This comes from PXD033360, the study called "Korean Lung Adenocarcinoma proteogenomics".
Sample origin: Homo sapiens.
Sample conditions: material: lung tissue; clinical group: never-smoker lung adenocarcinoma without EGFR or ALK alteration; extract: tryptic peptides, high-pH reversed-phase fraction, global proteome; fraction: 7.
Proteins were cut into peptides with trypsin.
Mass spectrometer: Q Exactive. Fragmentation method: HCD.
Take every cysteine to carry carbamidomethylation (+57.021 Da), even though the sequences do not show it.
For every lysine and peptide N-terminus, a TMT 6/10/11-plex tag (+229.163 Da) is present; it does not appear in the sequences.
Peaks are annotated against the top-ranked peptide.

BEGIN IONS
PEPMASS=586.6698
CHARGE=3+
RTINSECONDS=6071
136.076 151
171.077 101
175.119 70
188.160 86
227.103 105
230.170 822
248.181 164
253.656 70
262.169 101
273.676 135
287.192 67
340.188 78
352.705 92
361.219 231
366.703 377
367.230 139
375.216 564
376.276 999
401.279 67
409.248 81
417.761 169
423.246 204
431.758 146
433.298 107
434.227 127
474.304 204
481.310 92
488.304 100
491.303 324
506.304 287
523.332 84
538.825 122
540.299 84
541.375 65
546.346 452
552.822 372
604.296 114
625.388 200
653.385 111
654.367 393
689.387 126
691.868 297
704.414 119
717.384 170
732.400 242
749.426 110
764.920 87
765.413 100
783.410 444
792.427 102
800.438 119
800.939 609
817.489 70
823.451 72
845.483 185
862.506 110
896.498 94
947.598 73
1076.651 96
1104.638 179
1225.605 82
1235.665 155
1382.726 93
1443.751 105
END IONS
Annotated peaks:
mz,ion
376.276,y1
230.170,intact tag
375.216,b4++
783.410,y4
654.367,y3
366.703,b4-NH3++
552.822,b7++
491.303,y2
691.868,b9++
506.304,b2-NH3
732.400,b4-NH3
423.246,b5-NH3++
845.483,b5-NH3
1104.638,b7
1235.665,y8
136.076,immonium Y
431.758,b5++
367.230,b1
749.426,b4
862.506,b5
227.103,PE internal
262.169,b2++
488.304,b6++
896.498,y5
1382.726,b9
523.332,b2
340.188,PEL internal
253.656,b2-NH3++
What it could be:
- HRPELIEYDK, 99%
Mods: only the fixed ones
Calculated mass: 1756.9878 Da
Mass error: -0.1 ppm
Matched intensity: 60%
Protein: Alpha-actinin-4 (ACTN4, O43707)
Position in protein: 205-214
Organism: Homo sapiens
Measured neutral mass: 1756.988 Da
Stretches of unproven order: P3-E4